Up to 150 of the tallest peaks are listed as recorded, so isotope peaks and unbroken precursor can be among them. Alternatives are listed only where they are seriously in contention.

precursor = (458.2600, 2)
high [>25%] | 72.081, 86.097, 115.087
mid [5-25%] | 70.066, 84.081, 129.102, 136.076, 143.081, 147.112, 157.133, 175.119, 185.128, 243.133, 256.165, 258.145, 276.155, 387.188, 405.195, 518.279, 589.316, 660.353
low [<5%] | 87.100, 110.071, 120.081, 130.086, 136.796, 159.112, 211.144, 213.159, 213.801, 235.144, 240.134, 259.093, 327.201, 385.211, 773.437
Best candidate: AALAAIEEK
Confidence: 0.95
Could also be: AALAALEEK [0.05]
The I/L forms fit the peaks equally well.
Mods: none | Formula: C40H70N10O14 | Mass error: -2.0 ppm | Neutral mass: 914.505 Da | Residues whose order the peaks leave open: none
Peak labels, assuming the first:
ion	m/z
immonium K-NH3	84.08
immonium L/I	86.10
immonium L/I iso1	87.10
a2	115.09
y1-H2O	129.10
y1-NH3	130.09
b2	143.08
y1	147.11
internal-AL-CO	157.13
internal-AL	185.13
internal-IE	243.13
b3	256.17
y2-H2O	258.15
internal-EE	259.09
y2	276.16
b4	327.20
y3-H2O	387.19
y3	405.20
y4	518.28
y5	589.32
y6	660.35
y7	773.44

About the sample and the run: Sample species: Microbacterium sp. LEw-1055. Proteins separated by SDS-PAGE, bands sliced and digested with trypsin; peptides analysed by nanoLC-MS/MS on a Q Exactive HF with a 180-min gradient. Sample details: strain: Viu22. Proteins were digested with trypsin. The experiment used Q Exactive HF as its mass spectrometer.